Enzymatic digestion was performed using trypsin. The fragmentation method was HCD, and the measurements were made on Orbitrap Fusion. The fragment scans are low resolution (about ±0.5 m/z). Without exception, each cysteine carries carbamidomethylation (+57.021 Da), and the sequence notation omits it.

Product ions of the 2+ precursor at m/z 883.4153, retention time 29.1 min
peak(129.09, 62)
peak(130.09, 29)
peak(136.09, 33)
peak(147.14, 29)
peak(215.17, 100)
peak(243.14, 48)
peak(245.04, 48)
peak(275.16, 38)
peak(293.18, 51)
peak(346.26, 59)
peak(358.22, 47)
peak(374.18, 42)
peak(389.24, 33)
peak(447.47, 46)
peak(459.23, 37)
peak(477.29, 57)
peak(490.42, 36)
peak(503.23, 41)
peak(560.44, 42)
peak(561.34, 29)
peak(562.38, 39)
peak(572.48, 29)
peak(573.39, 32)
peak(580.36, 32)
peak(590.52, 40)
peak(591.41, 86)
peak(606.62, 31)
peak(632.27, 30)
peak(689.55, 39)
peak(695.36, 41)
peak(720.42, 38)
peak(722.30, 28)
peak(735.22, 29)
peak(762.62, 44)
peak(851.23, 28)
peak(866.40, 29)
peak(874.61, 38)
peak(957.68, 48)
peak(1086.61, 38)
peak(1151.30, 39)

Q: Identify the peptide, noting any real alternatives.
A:
* LEDEEEM(+15.99)NAELTAKK [0.99]

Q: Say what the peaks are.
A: 129.09 y1-H2O | 147.14 y1 | 215.17 a2 | 243.14 b2 | 275.16 y2 | 346.26 y3 | 358.22 b3 | 447.47 y4 | 560.44 y5 | 689.55 y6 | 762.62 y13 2+

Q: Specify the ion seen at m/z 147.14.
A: The ion y1 gives the peak at m/z 147.14; it corresponds to the last residue (K), charge 1+.